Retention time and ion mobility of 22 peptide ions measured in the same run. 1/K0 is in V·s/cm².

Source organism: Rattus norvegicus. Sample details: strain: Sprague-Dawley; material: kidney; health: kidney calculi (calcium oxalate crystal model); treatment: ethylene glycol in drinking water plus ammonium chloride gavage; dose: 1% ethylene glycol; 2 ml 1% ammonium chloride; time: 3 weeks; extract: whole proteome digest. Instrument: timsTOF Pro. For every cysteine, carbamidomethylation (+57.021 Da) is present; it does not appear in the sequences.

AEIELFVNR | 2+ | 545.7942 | 53.4 min | 0.901
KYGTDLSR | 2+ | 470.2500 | 8.4 min | 0.867
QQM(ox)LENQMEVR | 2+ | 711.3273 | 20.9 min | 0.989
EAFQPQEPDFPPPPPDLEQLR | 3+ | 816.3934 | 75.4 min | 0.949
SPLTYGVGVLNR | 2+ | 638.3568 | 52.5 min | 0.982
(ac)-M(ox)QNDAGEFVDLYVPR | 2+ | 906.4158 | 77.8 min | 1.213
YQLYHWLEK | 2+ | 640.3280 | 47.8 min | 1.002
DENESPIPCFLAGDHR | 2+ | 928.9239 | 58.6 min | 1.157
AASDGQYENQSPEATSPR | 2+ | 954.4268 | 12.1 min | 1.124
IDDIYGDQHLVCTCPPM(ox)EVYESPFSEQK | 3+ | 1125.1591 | 64.4 min | 1.118
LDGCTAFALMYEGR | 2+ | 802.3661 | 68.1 min | 1.068
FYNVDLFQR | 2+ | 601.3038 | 61.4 min | 0.925
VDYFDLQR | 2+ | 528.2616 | 46.2 min | 0.874
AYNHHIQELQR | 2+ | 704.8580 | 9.1 min | 1.014
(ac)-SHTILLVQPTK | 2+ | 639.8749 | 47.3 min | 0.985
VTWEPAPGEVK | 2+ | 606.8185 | 34.9 min | 0.951
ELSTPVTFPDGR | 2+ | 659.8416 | 52.6 min | 0.968
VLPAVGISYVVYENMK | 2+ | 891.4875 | 79.5 min | 1.247
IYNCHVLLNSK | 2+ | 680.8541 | 24.6 min | 1.033
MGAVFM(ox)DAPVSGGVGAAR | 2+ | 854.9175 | 47.4 min | 1.101
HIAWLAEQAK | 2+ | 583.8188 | 31.4 min | 0.946
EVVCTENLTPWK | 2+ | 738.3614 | 51.4 min | 1.046